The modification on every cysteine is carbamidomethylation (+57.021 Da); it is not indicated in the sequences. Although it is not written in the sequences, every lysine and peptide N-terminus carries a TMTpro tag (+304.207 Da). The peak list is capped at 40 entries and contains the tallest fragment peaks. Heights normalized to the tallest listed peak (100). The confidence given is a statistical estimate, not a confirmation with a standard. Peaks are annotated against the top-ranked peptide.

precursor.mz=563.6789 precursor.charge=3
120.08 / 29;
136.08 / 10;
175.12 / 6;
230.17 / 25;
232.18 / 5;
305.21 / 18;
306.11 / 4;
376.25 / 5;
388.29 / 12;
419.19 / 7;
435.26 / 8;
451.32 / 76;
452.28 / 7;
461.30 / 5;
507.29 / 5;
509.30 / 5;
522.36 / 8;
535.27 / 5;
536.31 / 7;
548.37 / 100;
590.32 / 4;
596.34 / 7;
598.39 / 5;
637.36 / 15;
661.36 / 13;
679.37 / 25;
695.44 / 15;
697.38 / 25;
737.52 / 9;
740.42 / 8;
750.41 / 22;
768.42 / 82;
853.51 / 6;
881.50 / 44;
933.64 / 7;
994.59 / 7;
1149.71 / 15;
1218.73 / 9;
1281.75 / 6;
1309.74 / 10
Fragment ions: y2 548.37, b5 768.42, y1 451.32, b6 881.50, imm(F) 120.08, b4-H2O 679.37, b4 697.38, b5-H2O 750.41, whole tag 305.21, y3 695.44, a5 740.42, b1 452.28, b7 994.59, b3 596.34, a6 853.51, y5²⁺ 461.30, b2 509.30
Candidate: FGSTAIIFPK
Probability: 99%
Mods: only the fixed ones; Share of listed intensity explained: 70%; Backbone bonds with an ion: 9 of 9; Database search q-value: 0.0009; Protein: Refilin-A (Rflna, Q7TS73); Protein positions: 152-161; Organism: Mus musculus; Residues the ladder does not order: none

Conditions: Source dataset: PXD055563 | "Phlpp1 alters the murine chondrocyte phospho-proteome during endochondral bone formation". Sample origin: Mus musculus. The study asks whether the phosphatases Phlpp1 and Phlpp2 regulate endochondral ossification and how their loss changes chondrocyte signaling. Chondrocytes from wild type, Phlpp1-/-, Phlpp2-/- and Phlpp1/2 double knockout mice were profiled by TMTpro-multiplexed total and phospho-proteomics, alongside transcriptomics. Sample conditions: material: chondrocytes; extract: total protein (unenriched); fraction: 12. Cleavage enzyme: trypsin. Mass spectrometer used: Orbitrap Fusion Lumos.